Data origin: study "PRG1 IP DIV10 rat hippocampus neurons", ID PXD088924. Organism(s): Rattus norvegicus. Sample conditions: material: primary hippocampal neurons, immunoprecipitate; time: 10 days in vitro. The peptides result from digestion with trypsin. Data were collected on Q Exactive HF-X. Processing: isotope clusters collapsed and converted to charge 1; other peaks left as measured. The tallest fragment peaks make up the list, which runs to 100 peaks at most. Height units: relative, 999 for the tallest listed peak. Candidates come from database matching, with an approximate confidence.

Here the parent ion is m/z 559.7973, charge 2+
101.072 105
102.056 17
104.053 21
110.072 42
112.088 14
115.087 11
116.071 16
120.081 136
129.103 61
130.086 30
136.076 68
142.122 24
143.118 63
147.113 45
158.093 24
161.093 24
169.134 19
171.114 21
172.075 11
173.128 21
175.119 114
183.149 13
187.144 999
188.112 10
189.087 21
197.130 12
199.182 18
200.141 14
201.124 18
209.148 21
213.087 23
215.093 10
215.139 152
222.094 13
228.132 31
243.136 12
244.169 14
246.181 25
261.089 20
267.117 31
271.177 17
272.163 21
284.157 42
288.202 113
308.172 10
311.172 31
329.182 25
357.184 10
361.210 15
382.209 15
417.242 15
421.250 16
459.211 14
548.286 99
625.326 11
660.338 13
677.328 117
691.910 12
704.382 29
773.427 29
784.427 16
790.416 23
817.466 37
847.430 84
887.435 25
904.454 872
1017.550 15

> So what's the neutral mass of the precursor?
The m/z less the proton mass (1.00728), all multiplied by 2, is 1117.580 Da.

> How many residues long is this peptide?
Its length is 10 residues.

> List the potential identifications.
TLGGLEMELR
Assignment confidence: near certain

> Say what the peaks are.
imm. E (102.056), imm. M (104.053), imm. R-NH3 (112.088), LG-CO internal (143.118), y1-NH3 (158.093), LG internal (171.114), y1 (175.119), a2 (187.144), b2-H2O (197.130), b2 (215.139), LGG internal (228.132), LE internal (243.136), a3 (244.169), EM internal (261.089), y2-NH3 (271.177), b3 (272.163), y2 (288.202), b4-H2O (311.172), b4 (329.182), y3 (417.242), y4 (548.286), y5 (677.328), y6 (790.416), y7 (847.430), y8-NH3 (887.435), y8 (904.454), y9 (1017.550)

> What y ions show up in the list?
y1, y2, y3, y4, y5, y6, y7, y8 and y9.

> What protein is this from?
Hypoxia up-regulated protein 1 (Hyou1, Q63617), residues 269 to 278.

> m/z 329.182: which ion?
Ion: b4. m/z: 329.182. Corresponds to the first 4 residues (TLGG), charge 1+.

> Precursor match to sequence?
The error is -0.1 ppm relative to the theoretical m/z of 559.7973.